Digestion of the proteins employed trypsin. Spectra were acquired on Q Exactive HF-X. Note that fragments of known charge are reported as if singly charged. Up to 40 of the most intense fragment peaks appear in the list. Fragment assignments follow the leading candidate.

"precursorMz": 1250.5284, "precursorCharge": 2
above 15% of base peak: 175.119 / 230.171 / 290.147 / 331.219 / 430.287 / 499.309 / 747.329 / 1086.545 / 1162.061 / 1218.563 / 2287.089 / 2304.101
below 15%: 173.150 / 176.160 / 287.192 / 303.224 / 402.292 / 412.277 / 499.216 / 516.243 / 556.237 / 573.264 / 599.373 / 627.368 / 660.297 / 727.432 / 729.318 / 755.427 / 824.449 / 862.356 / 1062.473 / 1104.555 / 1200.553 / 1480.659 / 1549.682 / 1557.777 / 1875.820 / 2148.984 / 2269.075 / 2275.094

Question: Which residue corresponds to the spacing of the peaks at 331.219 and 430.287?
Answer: The residue matching the gap of 99.068 is valine (V), residue mass 99.068.

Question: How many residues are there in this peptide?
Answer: A total of 20 residues.

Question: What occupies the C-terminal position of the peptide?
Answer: Arginine (R).

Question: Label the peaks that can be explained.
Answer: 747.329 (y7+), 175.119 (y1+), 1218.563 (y12+), 331.219 (b1+), 230.171 (whole tag), 499.309 (b3-H3PO4+), 430.287 (b2+), 290.147 (y2+), 627.368 (b4-H3PO4+), 1062.473 (y10+), 573.264 (y5+), 303.224 (a1+), 755.427 (b5-H3PO4+), 402.292 (a2+), 516.243 (y4+), 862.356 (y8+), 660.297 (y6+), 556.237 (y5-NH3+), 729.318 (y7-H2O+), 1200.553 (y12-H2O+), 1549.682 (y15-H3PO4+), 499.216 (y4-NH3+), 1480.659 (y14+), 412.277 (b2-H2O+)

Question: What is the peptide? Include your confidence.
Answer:
- [TMT6plex]-TVS[Phospho]QQS[Phospho]FDGVSLDSSGPEDR (confidence 99%)

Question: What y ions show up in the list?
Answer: y1, y2, y4, y5, y6, y7, y8, y10, y12 and y14.

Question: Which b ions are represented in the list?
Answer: b1 and b2.